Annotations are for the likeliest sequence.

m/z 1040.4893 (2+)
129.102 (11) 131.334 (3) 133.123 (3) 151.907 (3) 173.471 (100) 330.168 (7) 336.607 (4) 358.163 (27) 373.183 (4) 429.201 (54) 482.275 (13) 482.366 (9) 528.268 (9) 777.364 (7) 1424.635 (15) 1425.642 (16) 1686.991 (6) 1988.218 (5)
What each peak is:
1424.635,y12
358.163,b3
429.201,b4
528.268,b5
129.102,y1-H2O
330.168,a3
1425.642,y12 iso1
Peptide call: [Formyl]-ETVAVKPTENNEEEFTSK, probability 0.40
Neutral mass: 2078.964 Da

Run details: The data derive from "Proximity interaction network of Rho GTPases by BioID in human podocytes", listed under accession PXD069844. The sample is from Homo sapiens. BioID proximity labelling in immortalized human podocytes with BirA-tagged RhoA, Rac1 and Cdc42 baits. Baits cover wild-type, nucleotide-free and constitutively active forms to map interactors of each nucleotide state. Conditions of this sample: material: immortalized podocytes, streptavidin pulldown; treatment: BioID bait Cdc42; genotype: wild type. The digestion used trypsin. The spectra were recorded on Orbitrap Fusion.